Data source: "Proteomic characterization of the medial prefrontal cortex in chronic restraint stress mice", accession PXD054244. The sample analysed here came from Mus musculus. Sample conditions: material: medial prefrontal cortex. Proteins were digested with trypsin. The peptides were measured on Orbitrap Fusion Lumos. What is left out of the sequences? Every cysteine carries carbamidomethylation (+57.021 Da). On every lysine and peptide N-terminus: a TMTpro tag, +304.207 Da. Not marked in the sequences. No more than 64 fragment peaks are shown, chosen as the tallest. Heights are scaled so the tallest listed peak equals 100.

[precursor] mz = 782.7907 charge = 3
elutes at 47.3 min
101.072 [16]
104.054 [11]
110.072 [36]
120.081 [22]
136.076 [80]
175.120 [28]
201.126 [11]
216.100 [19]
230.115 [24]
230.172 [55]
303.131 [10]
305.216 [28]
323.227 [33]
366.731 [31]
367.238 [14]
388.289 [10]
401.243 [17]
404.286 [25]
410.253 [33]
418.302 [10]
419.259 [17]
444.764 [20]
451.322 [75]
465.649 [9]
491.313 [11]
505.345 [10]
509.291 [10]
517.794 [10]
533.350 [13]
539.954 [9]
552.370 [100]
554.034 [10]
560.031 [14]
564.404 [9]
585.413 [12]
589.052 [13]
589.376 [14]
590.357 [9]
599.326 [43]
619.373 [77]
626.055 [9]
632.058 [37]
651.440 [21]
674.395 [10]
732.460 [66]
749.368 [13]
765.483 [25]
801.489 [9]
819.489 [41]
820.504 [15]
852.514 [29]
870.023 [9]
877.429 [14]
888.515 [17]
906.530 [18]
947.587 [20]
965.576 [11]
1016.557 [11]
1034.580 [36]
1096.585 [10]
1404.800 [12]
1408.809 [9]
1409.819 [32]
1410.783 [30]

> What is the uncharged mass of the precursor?
Using (m/z − 1.00728) × 3, the mass is 2345.350 Da.

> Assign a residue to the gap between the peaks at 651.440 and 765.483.
Gap: 114.043 | Match: asparagine (N) | Residue mass: 114.043

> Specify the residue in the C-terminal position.
It is lysine (K).

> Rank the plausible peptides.
VSQLSSQYLALSNVTK, probability 99%

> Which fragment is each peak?
Imm-Q: 101.072
Imm-Y: 136.076
int. LS: 201.126
int. SQ: 216.100
int. SSQ: 303.131
cleaved tag: 305.216
b1+: 404.286
y1+: 451.322
b2+: 491.313
y2+: 552.370
b3+: 619.373
y3+: 651.440
b4+: 732.460
y4+: 765.483
b5-H2O+: 801.489
b5+: 819.489
y5+: 852.514
b6-H2O+: 888.515
b6+: 906.530
y6-H2O+: 947.587
y6+: 965.576
b7-H2O+: 1016.557
b7+: 1034.580

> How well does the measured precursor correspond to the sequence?
Referenced to the computed m/z of 782.7890, the error is +2.2 ppm.

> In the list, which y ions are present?
y1, y2, y3, y4, y5 and y6.

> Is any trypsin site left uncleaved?
No site was missed.

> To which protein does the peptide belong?
Nesprin-1 (Syne1, Q6ZWR6), residues 3252 to 3267.